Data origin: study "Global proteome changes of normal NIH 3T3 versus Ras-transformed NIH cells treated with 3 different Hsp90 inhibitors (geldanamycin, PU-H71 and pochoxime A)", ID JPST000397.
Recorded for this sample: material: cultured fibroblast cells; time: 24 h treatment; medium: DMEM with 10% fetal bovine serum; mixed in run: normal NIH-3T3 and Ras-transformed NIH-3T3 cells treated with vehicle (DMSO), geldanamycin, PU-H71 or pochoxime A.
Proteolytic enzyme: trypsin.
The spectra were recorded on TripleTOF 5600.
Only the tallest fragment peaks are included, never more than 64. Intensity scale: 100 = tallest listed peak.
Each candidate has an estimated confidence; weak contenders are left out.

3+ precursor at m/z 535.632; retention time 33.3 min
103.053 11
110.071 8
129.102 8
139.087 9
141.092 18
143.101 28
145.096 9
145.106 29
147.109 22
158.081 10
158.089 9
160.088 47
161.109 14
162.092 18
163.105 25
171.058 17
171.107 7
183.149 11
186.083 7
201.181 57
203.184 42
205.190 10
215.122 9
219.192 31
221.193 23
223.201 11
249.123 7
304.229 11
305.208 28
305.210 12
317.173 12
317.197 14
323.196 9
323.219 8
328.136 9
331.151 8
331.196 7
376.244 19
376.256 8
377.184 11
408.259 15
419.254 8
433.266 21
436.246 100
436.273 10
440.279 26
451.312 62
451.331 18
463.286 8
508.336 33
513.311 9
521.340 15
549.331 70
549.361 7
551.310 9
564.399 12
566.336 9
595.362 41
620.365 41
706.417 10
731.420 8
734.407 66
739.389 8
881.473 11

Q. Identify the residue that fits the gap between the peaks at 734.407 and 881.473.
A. The observed gap, 147.066, agrees with the residue mass of phenylalanine (F), 147.068.

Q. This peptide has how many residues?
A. 9 residues long.

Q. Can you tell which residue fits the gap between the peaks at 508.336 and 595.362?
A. The spacing comes out at 87.026. That corresponds to serine (S), residue mass 87.032.

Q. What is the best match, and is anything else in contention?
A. {"(itraq8)-MLANFESGK(itraq8)": 0.99}

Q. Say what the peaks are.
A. 305.208 -> tag ion, 436.246 -> b1, 451.312 -> y1, 508.336 -> y2, 521.340 -> a2, 549.331 -> b2, 595.362 -> y3, 620.365 -> b3, 706.417 -> a4, 734.407 -> b4, 881.473 -> b5